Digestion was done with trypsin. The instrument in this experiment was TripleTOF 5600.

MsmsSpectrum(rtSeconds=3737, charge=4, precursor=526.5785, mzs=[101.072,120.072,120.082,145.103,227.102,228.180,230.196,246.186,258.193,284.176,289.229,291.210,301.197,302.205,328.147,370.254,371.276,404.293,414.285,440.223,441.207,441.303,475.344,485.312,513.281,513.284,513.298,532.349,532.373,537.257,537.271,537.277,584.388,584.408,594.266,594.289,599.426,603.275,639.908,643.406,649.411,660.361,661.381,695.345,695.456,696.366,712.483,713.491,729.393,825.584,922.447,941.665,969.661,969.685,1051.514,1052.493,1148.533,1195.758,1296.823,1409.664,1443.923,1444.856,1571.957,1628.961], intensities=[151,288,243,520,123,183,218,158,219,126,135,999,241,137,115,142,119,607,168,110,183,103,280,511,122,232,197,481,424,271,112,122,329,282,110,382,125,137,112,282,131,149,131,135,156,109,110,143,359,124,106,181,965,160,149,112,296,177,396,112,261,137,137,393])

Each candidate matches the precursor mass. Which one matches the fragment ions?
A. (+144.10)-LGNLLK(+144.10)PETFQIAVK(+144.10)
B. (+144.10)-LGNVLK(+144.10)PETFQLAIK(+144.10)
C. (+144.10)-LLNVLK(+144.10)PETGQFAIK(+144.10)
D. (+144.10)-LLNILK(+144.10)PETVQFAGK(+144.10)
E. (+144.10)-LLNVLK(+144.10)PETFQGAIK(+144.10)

It is E, (+144.10)-LLNVLK(+144.10)PETFQGAIK(+144.10). The number of matched b and y ions is 2 for A, 5 for B, 11 for C, 4 for D and 13 for E.

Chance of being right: 99%
Labelled peaks:
120.082  imm(F)
227.102  PE internal
230.196  a1+
258.193  b1+
291.210  y1+
328.147  PET internal
370.254  K(+144.10)P internal
371.276  b2+
404.293  y2+
475.344  y3+
485.312  b3+
532.349  y4+
584.388  b4+
603.275  PETFQ internal
639.908  b9-H2O++
941.665  a6+
969.661  b6+
1195.758  b8+
1296.823  b9+
1571.957  b11+
1628.961  b12+